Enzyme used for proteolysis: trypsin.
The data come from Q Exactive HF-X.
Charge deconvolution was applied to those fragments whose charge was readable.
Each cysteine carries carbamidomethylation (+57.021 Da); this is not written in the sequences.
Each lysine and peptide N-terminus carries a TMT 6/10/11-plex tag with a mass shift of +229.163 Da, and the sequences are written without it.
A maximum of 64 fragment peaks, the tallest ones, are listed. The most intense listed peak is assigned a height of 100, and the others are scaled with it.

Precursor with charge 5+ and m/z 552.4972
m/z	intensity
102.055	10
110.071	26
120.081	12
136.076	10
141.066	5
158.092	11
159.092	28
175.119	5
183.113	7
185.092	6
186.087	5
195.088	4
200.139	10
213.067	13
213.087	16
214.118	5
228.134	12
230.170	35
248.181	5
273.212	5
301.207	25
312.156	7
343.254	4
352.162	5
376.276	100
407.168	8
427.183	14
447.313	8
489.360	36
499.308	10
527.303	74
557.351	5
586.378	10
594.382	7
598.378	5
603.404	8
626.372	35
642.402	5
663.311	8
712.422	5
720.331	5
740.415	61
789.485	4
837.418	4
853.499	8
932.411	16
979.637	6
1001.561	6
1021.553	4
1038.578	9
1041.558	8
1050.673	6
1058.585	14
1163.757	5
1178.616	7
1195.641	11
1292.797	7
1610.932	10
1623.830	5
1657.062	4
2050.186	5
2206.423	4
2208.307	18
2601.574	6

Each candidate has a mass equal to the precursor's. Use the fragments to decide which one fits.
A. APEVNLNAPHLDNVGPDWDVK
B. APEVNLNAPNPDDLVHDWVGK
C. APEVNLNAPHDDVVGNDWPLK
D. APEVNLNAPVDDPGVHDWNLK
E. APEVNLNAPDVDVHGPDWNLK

Which one? E, APEVNLNAPDVDVHGPDWNLK.

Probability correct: 99%
Peak labels: 376.276 (y1), 489.360 (y2), 603.404 (y3), 789.485 (y4), 1001.561 (y6), 1058.585 (y7), 1195.641 (y8), 1623.830 (y12), 301.207 (b1), 527.303 (b3), 626.372 (b4), 740.415 (b5), 853.499 (b6), 1038.578 (b8), 586.378 (y3-NH3), 1041.558 (y7-NH3), 1178.616 (y8-NH3), 1021.553 (b8-NH3), 273.212 (a1), 499.308 (a3), 598.378 (a4), 712.422 (a5), 158.092 (internal NA-CO), 185.092 (internal PD-CO), 186.087 (internal NA), 195.088 (internal HG), 200.139 (internal NL-CO), 213.087 (internal PD), 214.118 (internal VN), 228.134 (internal NL), 312.156 (internal PDV), 352.162 (internal DVH), 407.168 (internal HGPD), 427.183 (internal PDVD), 663.311 (internal PDVDVH), 102.055 (Imm-E), 110.071 (Imm-H), 159.092 (Imm-W), 230.170 (tag ion)